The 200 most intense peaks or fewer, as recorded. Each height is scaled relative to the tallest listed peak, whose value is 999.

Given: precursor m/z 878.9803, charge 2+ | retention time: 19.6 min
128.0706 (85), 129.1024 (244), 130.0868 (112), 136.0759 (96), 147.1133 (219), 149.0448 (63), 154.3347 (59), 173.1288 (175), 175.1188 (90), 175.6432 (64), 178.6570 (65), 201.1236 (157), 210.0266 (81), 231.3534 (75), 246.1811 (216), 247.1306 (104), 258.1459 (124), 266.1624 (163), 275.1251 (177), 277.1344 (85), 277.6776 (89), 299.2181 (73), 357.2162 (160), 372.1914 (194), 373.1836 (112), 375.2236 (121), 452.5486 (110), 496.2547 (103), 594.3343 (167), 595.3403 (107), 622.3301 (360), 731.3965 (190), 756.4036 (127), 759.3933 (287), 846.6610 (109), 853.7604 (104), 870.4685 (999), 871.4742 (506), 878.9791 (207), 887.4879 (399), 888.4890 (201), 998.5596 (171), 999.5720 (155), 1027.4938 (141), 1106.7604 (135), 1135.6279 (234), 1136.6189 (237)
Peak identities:
* 870.4685 = y9
* 871.4742 = y9 M+1
* 887.4879 = b8
* 622.3301 = b6
* 759.3933 = b7
* 129.1024 = y1-H2O
* 1135.6279 = y11
* 147.1133 = y1
* 246.1811 = y2
* 878.9791 = precursor^2+
* 888.4890 = b8 M+1
* 372.1914 = b4
* 731.3965 = a7
* 275.1251 = int. HH
* 173.1288 = a2
* 998.5596 = y10
* 594.3343 = a6
* 266.1624 = int. HK
* 357.2162 = y3-H2O
* 201.1236 = b2
* 756.4036 = b15^2+
* 258.1459 = b3
* 375.2236 = y3
* 130.0868 = y1-NH3
* 595.3403 = a6 M+1
* 247.1306 = int. HH-CO
* 496.2547 = int. PGGGQV
Candidate: SLGNIHHKPGGGQVEVK - 0.99
Elemental formula: C76H125N25O23
Monoisotopic mass: 1755.9380 Da
Precursor error: +4.6 ppm
Explained intensity: 75%
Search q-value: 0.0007
Species: Homo sapiens
Measured neutral mass: 1755.946 Da
Peptide ends: one end was not made by the enzyme
Residues whose order the peaks leave open: S1-L2, I5-H6, P9-V14

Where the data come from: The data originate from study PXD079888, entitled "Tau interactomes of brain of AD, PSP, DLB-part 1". organism=Homo sapiens. Conditions of this sample: material: postmortem brain; clinical group: dementia with Lewy bodies; treatment: pull-down with T18 anti-misfolded tau antibody. Digestion was done with trypsin. Fragmentation: HCD; instrument: Q Exactive.